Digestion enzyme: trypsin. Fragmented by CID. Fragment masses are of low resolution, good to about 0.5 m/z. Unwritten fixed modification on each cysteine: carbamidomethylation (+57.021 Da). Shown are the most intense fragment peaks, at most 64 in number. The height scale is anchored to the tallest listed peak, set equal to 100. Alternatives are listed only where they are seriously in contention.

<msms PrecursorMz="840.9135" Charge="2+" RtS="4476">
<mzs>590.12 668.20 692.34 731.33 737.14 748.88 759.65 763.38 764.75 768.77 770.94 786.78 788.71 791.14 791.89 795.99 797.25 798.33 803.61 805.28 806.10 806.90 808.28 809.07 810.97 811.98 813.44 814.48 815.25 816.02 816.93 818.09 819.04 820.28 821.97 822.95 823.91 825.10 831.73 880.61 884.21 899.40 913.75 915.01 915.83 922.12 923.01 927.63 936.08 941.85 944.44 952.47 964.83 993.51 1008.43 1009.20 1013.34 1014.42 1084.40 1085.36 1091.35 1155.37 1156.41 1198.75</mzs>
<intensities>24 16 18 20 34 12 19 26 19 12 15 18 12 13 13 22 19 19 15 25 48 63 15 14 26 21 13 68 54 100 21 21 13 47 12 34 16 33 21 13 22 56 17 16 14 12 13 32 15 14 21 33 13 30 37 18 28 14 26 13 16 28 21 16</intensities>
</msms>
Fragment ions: 590.12 is y5; 737.14 is y6 +F; 884.21 is y7 +F; 1013.34 is y8 +E; 1084.40 is y9 +A; 1155.37 is y10 +A; 748.88 is y13^2+ +ELV; 668.20 is b7; 797.25 is b8 +E; 944.44 is b9 +F; 831.73 is p-18^2+; 1014.42 is y8 iso1; 1085.36 is y9 iso1; 1156.41 is y10 iso1
Best hit: IAELVAAEFFDQGDR (90%)
Mods: none
Formula: C75H113N19O25
Explained intensity: 19%
Bond coverage: 7 of 14
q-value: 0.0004
Residues the ladder does not order: I1-A2, E3-V5, D11-R15